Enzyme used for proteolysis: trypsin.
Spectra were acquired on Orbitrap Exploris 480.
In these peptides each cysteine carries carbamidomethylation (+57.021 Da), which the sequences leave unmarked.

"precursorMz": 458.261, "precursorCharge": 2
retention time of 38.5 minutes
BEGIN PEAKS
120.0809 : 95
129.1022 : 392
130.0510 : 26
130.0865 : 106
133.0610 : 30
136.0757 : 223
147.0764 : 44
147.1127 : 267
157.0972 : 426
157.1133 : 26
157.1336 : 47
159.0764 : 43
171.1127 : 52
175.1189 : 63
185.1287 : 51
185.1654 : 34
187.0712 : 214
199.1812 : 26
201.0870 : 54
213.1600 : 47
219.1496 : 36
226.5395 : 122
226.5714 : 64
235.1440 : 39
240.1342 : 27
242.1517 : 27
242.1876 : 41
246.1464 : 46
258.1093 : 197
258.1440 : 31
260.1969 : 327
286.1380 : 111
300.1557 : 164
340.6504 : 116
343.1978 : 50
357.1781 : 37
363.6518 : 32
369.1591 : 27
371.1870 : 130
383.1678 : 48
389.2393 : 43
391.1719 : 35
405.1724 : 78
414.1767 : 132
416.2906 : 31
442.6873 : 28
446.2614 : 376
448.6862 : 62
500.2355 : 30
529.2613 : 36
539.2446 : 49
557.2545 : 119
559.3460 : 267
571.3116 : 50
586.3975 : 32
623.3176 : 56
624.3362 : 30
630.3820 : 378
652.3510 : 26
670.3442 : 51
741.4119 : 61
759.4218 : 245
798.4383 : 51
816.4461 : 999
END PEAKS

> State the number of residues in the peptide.
Peptide length = 9 residues.

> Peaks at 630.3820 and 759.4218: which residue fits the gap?
Gap: 129.0398 | Match: glutamate (E) | Residue mass: 129.0426

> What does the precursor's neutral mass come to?
914.507 Da, where the mass equals 2 times (m/z − 1.00728).

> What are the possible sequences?
  VGEALGEIK [secure]

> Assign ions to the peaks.
a2	129.1022
y1-NH3	130.0865
y1	147.1127
b2	157.0972
int(AL-CO)	157.1336
int(GE-CO)	159.0764
int(LG)	171.1127
int(AL)	185.1287
int(GE)	187.0712
int(EA)	201.0870
int(ALG)	242.1517
y2-H2O	242.1876
int(GEA)	258.1093
a3	258.1440
y2	260.1969
b3	286.1380
int(LGE)	300.1557
b4	357.1781
y3	389.2393
y4	446.2614
y5	559.3460
y6	630.3820
y7-H2O	741.4119
y7	759.4218
y8-H2O	798.4383
y8	816.4461

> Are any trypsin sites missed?
No.